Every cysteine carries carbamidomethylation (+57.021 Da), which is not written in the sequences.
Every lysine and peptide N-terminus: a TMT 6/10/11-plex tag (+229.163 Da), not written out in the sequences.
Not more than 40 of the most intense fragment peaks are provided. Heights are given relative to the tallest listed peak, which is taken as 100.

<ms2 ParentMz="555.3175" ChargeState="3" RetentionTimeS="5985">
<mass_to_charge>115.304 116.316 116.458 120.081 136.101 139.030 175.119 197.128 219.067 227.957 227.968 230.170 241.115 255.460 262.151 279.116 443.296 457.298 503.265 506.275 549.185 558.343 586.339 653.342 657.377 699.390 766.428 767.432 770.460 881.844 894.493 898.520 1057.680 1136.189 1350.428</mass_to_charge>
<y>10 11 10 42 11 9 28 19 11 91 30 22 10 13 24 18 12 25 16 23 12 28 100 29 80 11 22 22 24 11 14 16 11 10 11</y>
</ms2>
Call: LNEALQLFMLSR
Reliability: confident, 99%
Other contenders: none close
PTMs: only the fixed ones; Molecular formula: C72[13C]4H127N18[15N]O20S; Calculated mass: 1662.9330 Da; Precursor error: -1.4 ppm; Matched intensity: 59%; Backbone bonds with an ion: 9 of 11
Annotation:
175.119: y(1)
262.151: y(2)
506.275: y(4)
653.342: y(5)
766.428: y(6)
894.493: y(7)
457.298: b(2)
586.339: b(3)
657.377: b(4)
770.460: b(5)
898.520: b(6)
558.343: a(3)
279.116: internal FM
120.081: immonium F
230.170: tag ion

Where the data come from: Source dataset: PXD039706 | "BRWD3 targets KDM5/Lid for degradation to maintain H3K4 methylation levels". Taxon: Drosophila melanogaster. Sample conditions: material: embryos; time: 18-24 h after egg laying; extract: anti-HA immunoprecipitation; mixed conditions: BRWD3-HA IP and Oregon-R control IP, 3 replicates each. The proteins underwent trypsin digestion. The instrument was Orbitrap Fusion, and the fragmentation method was HCD.